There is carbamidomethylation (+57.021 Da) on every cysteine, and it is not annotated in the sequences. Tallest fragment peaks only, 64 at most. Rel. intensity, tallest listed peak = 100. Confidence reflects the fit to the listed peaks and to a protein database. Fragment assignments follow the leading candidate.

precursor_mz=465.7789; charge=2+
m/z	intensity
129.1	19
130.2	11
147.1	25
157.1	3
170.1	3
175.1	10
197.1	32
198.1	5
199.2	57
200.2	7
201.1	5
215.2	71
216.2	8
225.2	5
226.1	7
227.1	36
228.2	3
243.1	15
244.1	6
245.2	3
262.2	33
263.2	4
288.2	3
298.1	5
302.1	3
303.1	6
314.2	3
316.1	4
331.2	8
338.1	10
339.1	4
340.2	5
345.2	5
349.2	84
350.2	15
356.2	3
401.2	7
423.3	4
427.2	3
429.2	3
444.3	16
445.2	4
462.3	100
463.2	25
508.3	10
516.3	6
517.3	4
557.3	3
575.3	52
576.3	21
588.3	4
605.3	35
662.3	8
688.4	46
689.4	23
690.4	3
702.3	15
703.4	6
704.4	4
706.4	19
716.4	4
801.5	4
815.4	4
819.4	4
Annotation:
  147.1 y(1) +K
  262.2 y(2) +D
  349.2 y(3) +S
  462.3 y(4) +L
  575.3 y(5) +I
  288.2 y(5)(2+)
  688.4 y(6) +L
  801.5 y(7) +I
  243.1 b(2) +EI
  356.2 b(3) +L
  129.1 y(1)-H2O
  331.2 y(3)-H2O
  444.3 y(4)-H2O
  557.3 y(5)-H2O
  225.2 b(2)-H2O
  338.1 b(3)-H2O
  215.2 a(2)
  350.2 y(3) 13C
  463.2 y(4) 13C
  576.3 y(5) 13C
  689.4 y(6) 13C
Interpretation: EILILSDK - 99%
PTMs: none; Calculated monoisotopic mass: 929.5433 Da; Matched intensity: 60%; Backbone bonds with an ion: 7 of 7; From protein: glutamate synthase (ferredoxin) (Tery_0466, Q119A1); Residues: 621-628; Taxon: Trichodesmium erythraeum; Order not shown by the fragments: none

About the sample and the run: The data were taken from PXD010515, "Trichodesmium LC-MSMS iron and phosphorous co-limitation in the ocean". Origin (species): Trichodesmium erythraeum IMS101. The sample: strain: IMS101. Enzyme used for proteolysis: trypsin. Mass spectrometer used: Orbitrap Fusion. Expect fragment mass errors of up to 0.5 m/z.